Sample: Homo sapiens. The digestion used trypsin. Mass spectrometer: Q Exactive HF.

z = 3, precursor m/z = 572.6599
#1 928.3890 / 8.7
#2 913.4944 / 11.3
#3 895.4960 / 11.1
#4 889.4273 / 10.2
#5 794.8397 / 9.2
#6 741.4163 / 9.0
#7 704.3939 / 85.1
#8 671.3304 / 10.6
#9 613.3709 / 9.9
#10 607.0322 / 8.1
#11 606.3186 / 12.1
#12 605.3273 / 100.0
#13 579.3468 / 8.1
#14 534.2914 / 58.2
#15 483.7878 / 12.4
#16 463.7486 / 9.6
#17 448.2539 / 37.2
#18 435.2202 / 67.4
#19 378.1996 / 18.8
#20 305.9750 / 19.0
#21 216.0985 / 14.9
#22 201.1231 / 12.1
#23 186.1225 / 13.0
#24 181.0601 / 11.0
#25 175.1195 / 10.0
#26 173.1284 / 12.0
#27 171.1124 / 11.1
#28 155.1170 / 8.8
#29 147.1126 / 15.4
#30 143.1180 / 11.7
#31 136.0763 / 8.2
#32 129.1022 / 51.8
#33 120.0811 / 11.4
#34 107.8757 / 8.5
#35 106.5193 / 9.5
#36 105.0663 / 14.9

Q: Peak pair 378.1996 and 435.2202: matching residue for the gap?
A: The gap is 57.0206, which matches glycine (G), residue mass 57.0215.

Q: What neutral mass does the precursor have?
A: By the relation M = (m/z − 1.00728) × 3, M is 1714.958 Da.

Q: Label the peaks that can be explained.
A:
mz,ion
147.1126,y1 +K
378.1996,y4 +SGS
435.2202,y5 +G
534.2914,y6 +V
605.3273,y7 +A
704.3939,y8 +V
216.0985,b2 +SQ
613.3709,b6
741.4163,b7 +Q
129.1022,y1-H2O
895.4960,b9-H2O
448.2539,b9-H2O^2
143.1180,int(VA-CO)
171.1124,int(VA)
173.1284,int(TV-CO)
186.1225,int(GK)
201.1231,int(TV)

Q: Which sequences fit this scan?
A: SQGKVLQATVVAVGSGSK (99%)

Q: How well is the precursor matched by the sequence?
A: With a calculated m/z of 572.6599, the error comes to +0.1 ppm.

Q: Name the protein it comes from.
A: 10 kDa heat shock protein, mitochondrial (HSPE1, P61604), residues 37 to 54.